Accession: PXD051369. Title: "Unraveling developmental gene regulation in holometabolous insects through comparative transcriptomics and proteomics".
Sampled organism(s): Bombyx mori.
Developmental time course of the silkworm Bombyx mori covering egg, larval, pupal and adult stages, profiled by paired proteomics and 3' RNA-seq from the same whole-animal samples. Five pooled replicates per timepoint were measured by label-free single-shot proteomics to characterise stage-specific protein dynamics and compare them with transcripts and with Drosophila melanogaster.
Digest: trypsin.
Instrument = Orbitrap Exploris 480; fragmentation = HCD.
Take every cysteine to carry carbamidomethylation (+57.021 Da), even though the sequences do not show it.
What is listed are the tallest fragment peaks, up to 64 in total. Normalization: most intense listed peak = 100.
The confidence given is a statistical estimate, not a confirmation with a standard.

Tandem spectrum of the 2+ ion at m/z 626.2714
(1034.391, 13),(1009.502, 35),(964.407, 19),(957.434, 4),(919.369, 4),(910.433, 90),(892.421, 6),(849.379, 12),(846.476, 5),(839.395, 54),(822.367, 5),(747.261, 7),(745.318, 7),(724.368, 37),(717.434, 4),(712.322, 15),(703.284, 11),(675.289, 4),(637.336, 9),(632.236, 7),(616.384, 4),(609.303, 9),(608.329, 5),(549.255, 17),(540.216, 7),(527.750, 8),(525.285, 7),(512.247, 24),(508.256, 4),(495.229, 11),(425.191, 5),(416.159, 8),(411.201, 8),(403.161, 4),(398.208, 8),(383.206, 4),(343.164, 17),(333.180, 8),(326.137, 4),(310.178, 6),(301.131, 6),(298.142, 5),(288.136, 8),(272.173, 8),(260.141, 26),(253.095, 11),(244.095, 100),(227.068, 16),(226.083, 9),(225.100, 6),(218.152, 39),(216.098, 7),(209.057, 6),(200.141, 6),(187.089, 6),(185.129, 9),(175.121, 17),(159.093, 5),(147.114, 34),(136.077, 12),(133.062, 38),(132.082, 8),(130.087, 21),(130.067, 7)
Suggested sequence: unidentified
Precursor neutral mass: 1250.528 Da